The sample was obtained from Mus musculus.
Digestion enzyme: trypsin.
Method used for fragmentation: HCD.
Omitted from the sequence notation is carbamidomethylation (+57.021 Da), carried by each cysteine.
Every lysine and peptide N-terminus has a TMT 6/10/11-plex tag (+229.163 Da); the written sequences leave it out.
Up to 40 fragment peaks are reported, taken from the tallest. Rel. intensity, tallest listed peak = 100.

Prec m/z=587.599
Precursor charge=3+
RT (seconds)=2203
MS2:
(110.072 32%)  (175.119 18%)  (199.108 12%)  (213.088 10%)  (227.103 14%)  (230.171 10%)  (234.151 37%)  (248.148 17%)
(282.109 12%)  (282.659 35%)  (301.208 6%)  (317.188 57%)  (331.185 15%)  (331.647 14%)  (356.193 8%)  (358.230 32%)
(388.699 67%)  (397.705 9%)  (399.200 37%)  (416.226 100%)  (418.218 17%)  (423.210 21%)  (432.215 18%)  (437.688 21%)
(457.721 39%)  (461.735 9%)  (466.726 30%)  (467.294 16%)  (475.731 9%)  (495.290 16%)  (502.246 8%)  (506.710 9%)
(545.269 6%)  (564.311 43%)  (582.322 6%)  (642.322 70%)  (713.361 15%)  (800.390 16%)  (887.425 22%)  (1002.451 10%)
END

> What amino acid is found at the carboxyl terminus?
Arginine, i.e. R.

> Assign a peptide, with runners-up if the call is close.
AGHS[Phospho]PDSSAPEPGSR, 0.99

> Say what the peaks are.
m/z 416.226: y4
m/z 642.322: y6
m/z 388.699: b6-98^2
m/z 564.311: b4-98
m/z 399.200: y4-17
m/z 282.659: b4-98^2
m/z 358.230: b2
m/z 110.072: immonium H
m/z 887.425: y9
m/z 437.688: b6^2
m/z 175.119: y1
m/z 432.215: b7-98^2
m/z 248.148: b3^2
m/z 495.290: b3
m/z 467.294: a3
m/z 800.390: y8
m/z 331.185: b5-98^2
m/z 713.361: y7
m/z 331.647: b4^2
m/z 227.103: int PE
m/z 199.108: int PE-28
m/z 1002.451: y10
m/z 230.171: tag ion
m/z 213.088: int PD
m/z 475.731: b8-98^2
m/z 545.269: y5
m/z 301.208: b1

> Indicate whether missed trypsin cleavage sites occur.
None.

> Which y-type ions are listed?
y1, y4, y5, y6, y7, y8, y9 and y10.